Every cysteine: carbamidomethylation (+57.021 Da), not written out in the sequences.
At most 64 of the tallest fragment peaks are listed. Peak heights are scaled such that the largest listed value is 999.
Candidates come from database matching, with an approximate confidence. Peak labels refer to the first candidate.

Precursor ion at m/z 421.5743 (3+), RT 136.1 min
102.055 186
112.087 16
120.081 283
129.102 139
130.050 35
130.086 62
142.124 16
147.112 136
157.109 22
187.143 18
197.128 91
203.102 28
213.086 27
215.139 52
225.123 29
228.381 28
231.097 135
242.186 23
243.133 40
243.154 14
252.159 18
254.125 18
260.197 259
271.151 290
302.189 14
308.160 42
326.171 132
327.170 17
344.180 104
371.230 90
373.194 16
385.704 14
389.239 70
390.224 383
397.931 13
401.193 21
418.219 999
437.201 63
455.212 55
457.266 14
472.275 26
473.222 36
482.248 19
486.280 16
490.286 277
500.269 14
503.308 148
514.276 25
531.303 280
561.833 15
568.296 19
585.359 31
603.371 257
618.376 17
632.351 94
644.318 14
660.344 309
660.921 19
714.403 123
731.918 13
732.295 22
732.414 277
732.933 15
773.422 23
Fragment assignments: 147.112 is y1 +K, 260.197 is y2 +L, 389.239 is y3 +E, 490.286 is y4 +T, 603.371 is y5 +L, 302.189 is y5²⁺, 732.414 is y6 +E, 271.151 is b2 +RN, 418.219 is b3 +F, 531.303 is b4 +L, 660.344 is b5 +E, 773.422 is b6 +L, 129.102 is y1-H2O, 130.086 is y1-NH3, 242.186 is y2-H2O, 371.230 is y3-H2O, 472.275 is y4-H2O, 585.359 is y5-H2O, 714.403 is y6-H2O, 254.125 is b2-NH3, 401.193 is b3-NH3, 514.276 is b4-NH3, 243.154 is a2, 390.224 is a3, 503.308 is a4, 632.351 is a5, 187.143 is int(LT-CO), 197.128 is int(LT-H2O), 203.102 is int(TE-CO), 213.086 is int(TE-H2O), 215.139 is int(LT), 225.123 is int(LE-H2O), 231.097 is int(TE), 243.133 is int(LE), 326.171 is int(ELT-H2O), 344.180 is int(ELT), 457.266 is int(LELT), 473.222 is int(ELTE), 102.055 is immonium E, 112.087 is immonium R-NH3, 120.081 is immonium F
Possible sequences:
1. RNFLELTELK - 99%
PTMs: none | Molecular formula: C57H95N15O17 | Precursor mass error: -1.6 ppm | Backbone bonds with an ion: 8 of 9 | Species: Homo sapiens | Observed mass: 1261.701 Da | Order not shown by the fragments: R1-N2

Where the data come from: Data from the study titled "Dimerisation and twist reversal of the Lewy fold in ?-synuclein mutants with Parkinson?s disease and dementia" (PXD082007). Sample from Homo sapiens. Sample conditions: material: brain; extract: sarkosyl-insoluble fraction; method: label-free LC-MS/MS, Q Exactive Plus. The digestion used trypsin. Spectra were acquired by HCD fragmentation.